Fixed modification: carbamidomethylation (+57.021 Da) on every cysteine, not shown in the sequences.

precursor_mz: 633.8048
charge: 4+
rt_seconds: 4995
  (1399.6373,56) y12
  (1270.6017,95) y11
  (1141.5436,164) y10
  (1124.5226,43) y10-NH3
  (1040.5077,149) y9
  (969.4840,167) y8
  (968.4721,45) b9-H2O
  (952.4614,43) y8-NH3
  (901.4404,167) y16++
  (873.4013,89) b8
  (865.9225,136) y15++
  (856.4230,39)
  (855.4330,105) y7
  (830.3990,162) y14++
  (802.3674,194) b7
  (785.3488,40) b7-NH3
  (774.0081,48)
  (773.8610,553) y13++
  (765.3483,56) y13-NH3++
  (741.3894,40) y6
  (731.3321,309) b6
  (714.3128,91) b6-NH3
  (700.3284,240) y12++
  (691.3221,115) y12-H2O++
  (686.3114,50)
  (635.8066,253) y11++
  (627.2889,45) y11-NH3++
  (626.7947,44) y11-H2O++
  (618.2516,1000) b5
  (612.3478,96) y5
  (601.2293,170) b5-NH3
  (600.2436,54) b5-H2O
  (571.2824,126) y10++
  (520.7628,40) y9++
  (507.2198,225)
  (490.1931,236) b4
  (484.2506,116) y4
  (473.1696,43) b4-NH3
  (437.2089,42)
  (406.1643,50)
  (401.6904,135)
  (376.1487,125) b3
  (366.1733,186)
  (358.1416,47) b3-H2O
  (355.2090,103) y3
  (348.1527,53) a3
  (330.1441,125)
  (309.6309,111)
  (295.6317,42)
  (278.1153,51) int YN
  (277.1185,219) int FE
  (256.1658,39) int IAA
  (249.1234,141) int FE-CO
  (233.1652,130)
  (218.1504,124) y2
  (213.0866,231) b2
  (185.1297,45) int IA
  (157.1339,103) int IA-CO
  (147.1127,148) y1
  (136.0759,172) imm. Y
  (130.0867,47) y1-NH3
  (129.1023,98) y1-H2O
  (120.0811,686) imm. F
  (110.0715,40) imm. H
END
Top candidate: (+26)-EGYNQIAAIFEETANNEKEHAK
Probability: 85%
Could also be: none
Theoretical neutral mass: 2531.1928 Da; Explained intensity: 87%; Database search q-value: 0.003; From protein: Rubrerythrin (rbr, Q18A24); Position in protein: 36-57; Precursor neutral mass: 2531.190 Da; Residues whose order the peaks leave open: E1-G2

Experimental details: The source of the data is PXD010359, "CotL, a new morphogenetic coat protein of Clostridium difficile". Sample organism: Clostridioides difficile 630. Experimental condition: strain: 630; material: spores; extract: total spore proteins, urea 8 M. Protein digestion was performed with trypsin. Acquisition details: instrument Q Exactive HF, fragmentation HCD.